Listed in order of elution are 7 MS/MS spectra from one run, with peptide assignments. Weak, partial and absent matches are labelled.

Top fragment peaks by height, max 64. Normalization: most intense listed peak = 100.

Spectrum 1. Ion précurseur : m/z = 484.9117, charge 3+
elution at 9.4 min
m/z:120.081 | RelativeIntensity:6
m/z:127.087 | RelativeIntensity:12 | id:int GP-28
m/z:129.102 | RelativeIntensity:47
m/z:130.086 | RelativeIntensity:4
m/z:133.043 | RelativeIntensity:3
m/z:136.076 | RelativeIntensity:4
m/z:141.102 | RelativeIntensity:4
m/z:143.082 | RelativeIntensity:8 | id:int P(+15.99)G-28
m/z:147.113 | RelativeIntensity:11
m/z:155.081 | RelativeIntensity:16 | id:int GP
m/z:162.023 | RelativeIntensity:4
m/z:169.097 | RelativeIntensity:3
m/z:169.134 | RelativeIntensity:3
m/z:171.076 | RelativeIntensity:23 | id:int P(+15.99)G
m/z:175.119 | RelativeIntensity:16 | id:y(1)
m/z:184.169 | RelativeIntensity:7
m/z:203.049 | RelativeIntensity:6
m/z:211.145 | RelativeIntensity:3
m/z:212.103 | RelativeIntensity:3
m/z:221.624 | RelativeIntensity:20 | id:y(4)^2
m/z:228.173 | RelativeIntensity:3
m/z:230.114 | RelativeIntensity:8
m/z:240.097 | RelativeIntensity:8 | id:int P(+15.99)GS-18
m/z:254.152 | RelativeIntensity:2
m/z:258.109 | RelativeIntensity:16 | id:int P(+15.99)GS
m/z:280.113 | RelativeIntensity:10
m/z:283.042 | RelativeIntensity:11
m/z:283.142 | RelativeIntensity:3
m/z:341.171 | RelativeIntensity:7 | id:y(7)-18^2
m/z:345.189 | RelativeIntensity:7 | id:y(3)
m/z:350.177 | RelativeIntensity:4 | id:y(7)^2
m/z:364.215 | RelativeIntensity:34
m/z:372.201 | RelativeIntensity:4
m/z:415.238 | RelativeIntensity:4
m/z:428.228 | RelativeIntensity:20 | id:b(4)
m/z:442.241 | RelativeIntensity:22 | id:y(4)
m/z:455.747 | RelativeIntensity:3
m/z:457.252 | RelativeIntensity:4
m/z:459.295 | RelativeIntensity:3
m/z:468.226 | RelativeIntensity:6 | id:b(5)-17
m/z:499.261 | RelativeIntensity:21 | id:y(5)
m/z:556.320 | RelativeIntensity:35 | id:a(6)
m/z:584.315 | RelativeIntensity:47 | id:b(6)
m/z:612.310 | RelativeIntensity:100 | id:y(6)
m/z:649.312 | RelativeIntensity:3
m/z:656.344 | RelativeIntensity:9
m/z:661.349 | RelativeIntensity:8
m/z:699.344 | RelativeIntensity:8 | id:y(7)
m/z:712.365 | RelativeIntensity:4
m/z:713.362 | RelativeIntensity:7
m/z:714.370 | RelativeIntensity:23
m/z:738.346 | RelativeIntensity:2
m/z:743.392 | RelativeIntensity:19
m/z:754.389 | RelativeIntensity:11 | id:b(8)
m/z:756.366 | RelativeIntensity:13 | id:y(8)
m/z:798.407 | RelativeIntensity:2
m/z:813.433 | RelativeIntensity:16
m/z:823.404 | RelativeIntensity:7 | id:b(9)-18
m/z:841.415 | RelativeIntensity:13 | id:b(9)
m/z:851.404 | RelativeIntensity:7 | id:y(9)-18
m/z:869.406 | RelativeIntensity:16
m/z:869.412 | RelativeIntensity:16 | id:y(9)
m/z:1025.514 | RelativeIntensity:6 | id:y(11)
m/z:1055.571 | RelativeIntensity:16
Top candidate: RGVDGVP(+15.99)GSP(+15.99)GPP(+15.99)GR (0.75)
Observed mass: 1451.713 Da

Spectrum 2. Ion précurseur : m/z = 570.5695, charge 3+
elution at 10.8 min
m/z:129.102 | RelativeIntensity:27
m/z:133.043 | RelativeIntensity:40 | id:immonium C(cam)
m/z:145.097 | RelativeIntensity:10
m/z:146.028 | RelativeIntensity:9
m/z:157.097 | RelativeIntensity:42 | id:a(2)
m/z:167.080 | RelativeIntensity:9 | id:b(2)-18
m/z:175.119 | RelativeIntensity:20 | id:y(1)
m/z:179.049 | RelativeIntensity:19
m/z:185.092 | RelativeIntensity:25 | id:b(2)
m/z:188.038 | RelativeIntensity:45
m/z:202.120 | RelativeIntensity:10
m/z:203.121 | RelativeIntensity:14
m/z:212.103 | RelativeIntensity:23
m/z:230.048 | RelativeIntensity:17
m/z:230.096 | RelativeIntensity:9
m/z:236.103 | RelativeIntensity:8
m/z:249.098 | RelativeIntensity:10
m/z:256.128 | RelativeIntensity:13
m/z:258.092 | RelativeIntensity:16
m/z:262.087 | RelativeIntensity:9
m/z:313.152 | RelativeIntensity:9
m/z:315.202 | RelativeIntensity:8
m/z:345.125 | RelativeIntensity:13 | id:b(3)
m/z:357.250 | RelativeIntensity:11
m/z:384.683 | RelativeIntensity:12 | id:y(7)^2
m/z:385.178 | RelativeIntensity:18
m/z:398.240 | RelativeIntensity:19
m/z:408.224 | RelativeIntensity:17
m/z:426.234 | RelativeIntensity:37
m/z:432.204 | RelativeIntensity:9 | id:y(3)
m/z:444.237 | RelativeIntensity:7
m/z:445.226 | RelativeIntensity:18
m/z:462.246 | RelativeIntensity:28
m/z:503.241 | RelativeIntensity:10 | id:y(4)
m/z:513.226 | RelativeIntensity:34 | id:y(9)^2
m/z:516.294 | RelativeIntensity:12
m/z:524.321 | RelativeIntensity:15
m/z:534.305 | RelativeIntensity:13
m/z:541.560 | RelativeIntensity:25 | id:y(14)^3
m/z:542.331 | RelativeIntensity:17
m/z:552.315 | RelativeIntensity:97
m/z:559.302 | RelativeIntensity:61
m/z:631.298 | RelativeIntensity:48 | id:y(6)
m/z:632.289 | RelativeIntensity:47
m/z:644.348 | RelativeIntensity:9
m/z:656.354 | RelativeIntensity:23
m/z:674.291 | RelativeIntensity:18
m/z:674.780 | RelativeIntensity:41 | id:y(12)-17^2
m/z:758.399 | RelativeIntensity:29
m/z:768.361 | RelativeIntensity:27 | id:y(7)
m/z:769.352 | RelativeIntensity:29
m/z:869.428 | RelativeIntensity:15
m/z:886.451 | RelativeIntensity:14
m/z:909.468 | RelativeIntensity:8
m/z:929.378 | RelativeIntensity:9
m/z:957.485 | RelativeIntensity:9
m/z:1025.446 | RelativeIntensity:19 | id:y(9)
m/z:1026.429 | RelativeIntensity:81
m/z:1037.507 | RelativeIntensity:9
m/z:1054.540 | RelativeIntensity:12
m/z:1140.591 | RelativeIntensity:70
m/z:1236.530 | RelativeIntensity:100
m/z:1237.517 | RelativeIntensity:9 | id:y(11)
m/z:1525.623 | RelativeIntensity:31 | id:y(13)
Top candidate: SPC(+57.02)QPN(+0.98)PC(+57.02)HGAAPC(+57.02)R (0.55); or SPC(+57.02)Q(+0.98)PNPC(+57.02)HGAAPC(+57.02)R (0.35)
Observed mass: 1708.687 Da

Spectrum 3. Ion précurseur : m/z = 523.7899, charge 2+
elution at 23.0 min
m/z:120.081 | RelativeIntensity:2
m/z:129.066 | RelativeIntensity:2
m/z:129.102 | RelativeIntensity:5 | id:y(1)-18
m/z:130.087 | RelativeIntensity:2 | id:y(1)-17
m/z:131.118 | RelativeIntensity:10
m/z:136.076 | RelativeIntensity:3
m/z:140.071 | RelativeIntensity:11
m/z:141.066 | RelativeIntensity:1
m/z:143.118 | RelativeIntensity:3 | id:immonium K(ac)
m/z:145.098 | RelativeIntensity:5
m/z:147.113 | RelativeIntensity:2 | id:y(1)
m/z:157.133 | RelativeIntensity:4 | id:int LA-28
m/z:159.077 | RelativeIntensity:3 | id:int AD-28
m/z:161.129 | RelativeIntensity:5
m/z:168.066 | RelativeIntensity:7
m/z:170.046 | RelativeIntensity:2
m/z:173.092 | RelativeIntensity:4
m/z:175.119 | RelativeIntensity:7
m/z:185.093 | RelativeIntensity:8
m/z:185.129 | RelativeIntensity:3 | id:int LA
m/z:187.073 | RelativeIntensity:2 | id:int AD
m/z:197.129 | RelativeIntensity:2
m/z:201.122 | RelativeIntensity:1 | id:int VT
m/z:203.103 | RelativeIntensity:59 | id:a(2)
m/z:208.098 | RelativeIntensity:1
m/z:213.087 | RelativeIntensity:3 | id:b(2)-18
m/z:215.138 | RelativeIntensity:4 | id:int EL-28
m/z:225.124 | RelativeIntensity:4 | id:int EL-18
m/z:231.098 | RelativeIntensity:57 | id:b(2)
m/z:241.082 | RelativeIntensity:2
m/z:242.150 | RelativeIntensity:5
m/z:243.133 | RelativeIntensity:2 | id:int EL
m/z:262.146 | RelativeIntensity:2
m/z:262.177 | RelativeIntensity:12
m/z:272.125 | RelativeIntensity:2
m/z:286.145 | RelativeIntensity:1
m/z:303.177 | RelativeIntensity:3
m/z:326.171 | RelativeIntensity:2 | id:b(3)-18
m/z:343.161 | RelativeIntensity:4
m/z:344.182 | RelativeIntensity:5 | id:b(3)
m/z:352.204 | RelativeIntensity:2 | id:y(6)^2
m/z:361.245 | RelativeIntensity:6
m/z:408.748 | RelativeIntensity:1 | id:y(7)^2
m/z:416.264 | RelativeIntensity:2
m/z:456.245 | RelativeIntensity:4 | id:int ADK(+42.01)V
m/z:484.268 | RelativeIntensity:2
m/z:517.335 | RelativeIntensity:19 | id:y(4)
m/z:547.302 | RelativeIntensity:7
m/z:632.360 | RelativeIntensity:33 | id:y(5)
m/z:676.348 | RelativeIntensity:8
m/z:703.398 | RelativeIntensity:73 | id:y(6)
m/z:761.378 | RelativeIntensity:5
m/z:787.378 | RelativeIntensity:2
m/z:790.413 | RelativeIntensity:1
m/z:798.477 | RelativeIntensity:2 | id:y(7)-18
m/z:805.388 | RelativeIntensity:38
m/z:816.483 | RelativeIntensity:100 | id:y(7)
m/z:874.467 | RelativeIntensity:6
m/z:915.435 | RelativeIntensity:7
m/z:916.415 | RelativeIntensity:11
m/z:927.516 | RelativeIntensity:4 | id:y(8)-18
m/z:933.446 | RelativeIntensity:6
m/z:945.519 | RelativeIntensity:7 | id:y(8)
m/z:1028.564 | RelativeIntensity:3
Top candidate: TELADK(+42.01)VTK (0.90)
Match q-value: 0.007
Observed mass: 1045.565 Da

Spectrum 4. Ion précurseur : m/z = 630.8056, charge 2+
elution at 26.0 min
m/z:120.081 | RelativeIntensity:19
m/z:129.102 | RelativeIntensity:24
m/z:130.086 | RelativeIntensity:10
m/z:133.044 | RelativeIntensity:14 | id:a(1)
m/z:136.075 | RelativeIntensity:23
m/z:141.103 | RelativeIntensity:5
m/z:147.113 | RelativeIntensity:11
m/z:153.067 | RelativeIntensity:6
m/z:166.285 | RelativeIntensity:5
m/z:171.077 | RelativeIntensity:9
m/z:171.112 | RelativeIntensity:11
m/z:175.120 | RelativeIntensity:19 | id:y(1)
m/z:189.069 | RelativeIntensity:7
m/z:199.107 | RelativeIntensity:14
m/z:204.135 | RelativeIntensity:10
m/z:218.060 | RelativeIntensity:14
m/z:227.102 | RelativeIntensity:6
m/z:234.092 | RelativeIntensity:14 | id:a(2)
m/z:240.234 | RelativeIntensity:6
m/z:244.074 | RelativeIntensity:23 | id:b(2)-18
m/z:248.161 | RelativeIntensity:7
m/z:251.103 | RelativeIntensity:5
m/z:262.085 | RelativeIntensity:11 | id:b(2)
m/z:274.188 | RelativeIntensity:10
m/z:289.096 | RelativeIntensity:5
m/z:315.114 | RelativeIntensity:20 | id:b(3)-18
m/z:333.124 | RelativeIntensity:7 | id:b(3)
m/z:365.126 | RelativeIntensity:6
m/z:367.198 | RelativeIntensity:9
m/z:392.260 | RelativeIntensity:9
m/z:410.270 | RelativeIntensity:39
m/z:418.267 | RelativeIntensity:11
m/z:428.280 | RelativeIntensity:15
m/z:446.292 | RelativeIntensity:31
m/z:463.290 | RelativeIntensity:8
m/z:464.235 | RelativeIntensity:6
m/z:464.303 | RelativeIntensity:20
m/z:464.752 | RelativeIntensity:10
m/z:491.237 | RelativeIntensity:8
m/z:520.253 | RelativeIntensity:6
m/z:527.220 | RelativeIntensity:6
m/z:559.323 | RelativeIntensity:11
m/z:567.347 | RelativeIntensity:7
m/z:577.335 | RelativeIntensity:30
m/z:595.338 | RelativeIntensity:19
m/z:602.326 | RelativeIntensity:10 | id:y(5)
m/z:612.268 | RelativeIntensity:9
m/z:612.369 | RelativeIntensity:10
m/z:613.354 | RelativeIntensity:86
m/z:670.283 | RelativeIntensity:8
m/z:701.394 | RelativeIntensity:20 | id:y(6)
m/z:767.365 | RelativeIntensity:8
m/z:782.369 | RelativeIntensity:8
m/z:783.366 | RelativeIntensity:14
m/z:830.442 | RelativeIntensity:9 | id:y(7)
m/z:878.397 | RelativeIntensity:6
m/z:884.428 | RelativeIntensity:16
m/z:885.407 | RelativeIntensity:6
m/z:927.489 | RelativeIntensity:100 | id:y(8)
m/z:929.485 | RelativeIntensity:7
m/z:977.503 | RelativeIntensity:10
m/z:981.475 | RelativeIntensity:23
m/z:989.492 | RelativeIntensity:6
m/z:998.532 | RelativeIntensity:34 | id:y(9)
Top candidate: C(+57.02)TAPEVENAIR via the M+1 peak (0.99)
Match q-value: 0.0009
Observed mass: 1259.597 Da (M+1 peak)

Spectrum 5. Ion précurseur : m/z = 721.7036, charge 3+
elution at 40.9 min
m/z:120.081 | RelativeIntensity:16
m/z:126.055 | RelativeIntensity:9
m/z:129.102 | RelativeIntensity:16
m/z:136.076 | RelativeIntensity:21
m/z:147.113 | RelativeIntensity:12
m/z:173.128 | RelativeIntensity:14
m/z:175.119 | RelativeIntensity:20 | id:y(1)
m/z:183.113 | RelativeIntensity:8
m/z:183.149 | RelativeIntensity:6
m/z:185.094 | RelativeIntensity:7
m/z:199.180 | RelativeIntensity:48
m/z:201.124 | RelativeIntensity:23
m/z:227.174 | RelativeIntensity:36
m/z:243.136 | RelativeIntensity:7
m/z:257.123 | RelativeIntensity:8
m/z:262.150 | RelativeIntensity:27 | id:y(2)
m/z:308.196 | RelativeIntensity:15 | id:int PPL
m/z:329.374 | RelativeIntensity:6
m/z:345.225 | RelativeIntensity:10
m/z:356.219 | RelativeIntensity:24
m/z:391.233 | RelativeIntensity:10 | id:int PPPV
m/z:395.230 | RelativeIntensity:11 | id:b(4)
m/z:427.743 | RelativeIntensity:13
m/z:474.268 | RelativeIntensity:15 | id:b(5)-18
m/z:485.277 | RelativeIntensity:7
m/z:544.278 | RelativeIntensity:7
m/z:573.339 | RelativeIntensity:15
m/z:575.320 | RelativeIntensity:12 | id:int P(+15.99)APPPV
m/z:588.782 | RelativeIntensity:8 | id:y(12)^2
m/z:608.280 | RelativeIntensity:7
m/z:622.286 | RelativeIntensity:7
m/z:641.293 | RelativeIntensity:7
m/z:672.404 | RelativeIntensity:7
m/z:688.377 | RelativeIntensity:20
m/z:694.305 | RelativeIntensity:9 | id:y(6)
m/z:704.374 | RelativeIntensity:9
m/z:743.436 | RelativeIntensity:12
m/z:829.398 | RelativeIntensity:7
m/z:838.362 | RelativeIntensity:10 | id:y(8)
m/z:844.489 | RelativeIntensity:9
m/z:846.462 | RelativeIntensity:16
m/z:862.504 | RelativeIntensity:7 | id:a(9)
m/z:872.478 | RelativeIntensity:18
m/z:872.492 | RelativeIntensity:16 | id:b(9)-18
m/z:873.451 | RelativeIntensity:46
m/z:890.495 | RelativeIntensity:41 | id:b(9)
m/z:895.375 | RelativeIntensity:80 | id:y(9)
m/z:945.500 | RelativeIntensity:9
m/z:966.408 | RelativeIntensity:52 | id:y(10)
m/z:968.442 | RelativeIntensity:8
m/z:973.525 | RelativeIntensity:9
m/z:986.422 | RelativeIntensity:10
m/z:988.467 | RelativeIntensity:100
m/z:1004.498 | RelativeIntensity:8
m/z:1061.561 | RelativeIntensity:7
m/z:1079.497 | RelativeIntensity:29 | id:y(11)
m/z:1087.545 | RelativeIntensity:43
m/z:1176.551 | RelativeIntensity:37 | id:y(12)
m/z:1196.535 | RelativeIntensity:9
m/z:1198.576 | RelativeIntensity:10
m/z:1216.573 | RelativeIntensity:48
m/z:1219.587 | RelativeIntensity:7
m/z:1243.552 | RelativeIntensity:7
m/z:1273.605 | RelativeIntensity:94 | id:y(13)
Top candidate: LP(+15.99)APPPVTTPPLAGGSSTEDSR (0.15); or LPAP(+15.99)PPVTTPPLAGGSSTEDSR (0.15); or LPAPP(+15.99)PVTTPPLAGGSSTEDSR (0.05)
Observed mass: 2162.089 Da

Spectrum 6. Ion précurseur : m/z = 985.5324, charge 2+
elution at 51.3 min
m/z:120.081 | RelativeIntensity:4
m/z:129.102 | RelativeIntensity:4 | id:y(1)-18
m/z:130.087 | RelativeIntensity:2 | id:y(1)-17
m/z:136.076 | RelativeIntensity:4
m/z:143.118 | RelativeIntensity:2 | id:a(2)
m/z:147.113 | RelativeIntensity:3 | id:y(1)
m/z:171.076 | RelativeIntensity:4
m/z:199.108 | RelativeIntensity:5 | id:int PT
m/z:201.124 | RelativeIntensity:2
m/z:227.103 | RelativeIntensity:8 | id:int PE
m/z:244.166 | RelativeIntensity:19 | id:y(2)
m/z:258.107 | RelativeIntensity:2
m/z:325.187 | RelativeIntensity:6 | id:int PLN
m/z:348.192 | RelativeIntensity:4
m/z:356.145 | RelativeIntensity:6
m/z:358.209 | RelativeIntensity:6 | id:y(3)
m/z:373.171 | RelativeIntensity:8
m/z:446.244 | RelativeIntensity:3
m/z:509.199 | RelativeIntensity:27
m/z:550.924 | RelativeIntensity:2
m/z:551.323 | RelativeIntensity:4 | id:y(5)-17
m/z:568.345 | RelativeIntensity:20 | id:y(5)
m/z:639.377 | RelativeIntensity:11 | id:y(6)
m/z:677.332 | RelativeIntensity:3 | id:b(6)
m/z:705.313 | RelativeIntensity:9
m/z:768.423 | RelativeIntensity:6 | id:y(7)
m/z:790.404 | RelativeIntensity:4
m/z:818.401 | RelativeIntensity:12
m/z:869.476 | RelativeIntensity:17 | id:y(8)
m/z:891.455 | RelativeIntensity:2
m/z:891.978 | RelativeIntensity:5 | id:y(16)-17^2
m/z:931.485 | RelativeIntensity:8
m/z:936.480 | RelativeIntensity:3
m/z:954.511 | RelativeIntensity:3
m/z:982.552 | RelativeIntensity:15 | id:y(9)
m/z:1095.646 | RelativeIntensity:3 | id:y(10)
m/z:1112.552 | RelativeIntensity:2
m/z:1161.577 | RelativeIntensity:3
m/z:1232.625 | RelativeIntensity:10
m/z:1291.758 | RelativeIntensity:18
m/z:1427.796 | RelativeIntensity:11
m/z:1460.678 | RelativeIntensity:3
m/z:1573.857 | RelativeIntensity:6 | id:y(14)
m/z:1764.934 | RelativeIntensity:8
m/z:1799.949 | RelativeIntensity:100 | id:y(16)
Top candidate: VAPEE(+14.02)HPTLLTEAPLNPK (0.80); or VAPE(+14.02)EHPTLLTEAPLNPK (0.05)
Observed mass: 1969.050 Da

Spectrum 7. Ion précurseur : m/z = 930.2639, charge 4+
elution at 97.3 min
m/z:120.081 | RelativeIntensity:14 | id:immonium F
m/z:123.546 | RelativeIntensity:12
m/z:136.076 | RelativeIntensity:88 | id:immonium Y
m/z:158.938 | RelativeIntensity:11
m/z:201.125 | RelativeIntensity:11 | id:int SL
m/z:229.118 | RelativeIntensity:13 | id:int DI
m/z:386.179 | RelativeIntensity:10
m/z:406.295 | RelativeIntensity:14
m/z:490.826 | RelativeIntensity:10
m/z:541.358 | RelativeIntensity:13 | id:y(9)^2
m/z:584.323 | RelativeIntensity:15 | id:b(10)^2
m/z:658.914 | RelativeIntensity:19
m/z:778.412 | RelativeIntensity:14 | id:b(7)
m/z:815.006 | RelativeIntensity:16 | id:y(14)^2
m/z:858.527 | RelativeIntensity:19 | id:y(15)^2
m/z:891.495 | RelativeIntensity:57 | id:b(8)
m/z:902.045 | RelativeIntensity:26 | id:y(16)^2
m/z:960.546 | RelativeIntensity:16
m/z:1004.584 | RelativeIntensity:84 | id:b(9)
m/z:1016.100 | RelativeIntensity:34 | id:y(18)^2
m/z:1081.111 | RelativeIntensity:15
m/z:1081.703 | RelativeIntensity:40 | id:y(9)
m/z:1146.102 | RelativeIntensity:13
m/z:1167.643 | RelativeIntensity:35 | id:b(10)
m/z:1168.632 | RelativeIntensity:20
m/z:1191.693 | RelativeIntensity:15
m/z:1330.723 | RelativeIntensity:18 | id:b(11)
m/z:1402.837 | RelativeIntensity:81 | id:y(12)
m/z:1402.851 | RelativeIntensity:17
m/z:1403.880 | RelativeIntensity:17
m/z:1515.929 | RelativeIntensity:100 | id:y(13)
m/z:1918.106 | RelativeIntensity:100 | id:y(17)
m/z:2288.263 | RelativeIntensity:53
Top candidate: ADIHLVELLYYVEELDSSLISSFPLLKALK(+42.01)TR (0.25); or ADIHLVELLYYVEELDSSLISSFPLLK(+42.01)ALKTR (0.15)
Observed mass: 3717.026 Da

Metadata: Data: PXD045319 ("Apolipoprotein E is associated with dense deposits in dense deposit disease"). Source organism: Homo sapiens. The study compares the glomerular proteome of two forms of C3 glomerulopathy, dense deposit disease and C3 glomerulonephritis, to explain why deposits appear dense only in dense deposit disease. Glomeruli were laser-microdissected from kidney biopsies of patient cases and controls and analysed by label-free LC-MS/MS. Recorded for this sample: material: laser-microdissected glomeruli (FFPE kidney biopsy). Proteolysis was carried out with trypsin.